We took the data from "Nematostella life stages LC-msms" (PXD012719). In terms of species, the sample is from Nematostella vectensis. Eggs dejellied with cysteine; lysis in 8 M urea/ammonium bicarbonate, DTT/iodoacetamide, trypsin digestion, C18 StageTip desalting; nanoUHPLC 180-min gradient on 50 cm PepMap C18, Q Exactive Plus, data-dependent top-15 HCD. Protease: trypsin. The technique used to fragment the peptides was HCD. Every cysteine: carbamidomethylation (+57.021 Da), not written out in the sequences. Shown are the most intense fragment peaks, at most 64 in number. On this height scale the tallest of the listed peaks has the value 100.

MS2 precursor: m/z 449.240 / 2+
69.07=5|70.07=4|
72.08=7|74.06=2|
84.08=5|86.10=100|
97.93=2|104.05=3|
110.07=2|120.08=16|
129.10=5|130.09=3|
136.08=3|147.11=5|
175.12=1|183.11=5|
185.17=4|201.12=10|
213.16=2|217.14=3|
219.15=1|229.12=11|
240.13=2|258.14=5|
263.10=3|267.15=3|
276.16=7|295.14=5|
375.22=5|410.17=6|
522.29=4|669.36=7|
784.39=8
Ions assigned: 147.11 y1 +K, 276.16 y2 +E, 375.22 y3 +V, 522.29 y4 +F, 669.36 y5 +F, 784.39 y6 +D, 229.12 b2 +ID, 129.10 y1-H2O, 130.09 y1-NH3, 258.14 y2-H2O, 201.12 a2, 263.10 internal DF, 267.15 internal FF-CO, 295.14 internal FF, 410.17 internal DFF, 72.08 V immonium, 84.08 K-NH3 immonium, 86.10 L/I immonium, 120.08 F immonium
Best match: IDFFVEK (prob. 0.99)
Mods: none
Elemental formula: C44H64N8O12
Matched intensity: 85%
Bonds covered: 6 of 6
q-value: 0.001
Protein match: Alanine--tRNA ligase (NEMVEDRAFT_v1g189992, A7SHU9)
Organism: Nematostella vectensis
Measured neutral mass: 896.465 Da
Residues whose order the peaks leave open: none